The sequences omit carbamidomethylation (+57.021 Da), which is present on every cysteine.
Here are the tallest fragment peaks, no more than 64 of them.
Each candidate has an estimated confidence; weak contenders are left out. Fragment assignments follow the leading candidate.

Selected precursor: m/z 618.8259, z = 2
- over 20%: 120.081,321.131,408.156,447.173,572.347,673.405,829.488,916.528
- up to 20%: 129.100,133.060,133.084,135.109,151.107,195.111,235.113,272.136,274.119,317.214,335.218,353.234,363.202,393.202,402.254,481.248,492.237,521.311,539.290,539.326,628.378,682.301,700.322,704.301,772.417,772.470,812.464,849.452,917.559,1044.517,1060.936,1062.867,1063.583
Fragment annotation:
ion	m/z
F immonium	120.081
y2-NH3	272.136
b2	321.131
b3	408.156
b4-H2O	447.173
y5	572.347
y6	673.405
b7-H2O	704.301
y7	772.470
y8-NH3	812.464
y8	829.488
y9	916.528
b10-H2O	1044.517
y10	1063.583
Proposed peptide: [Acetyl]-MFSGVTGLLNR (0.65) or [Acetyl]-MFSGVTGIINR (0.35)
Mass alone cannot separate the I and L versions.
Neutral mass: 1235.637 Da

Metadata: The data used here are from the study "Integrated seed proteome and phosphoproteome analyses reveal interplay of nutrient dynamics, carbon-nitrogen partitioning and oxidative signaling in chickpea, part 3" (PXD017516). The specimen is from Cicer arietinum. Phenol extraction with methanolic ammonium acetate precipitation, TFE-based in-solution trypsin digestion, TiO2 phosphopeptide enrichment; LC-MS/MS on TripleTOF 6600. Experimental condition: material: seed; extract: TiO2 phosphopeptide enrichment. The enzyme used for digestion was trypsin. The mass spectrometer was TripleTOF 6600.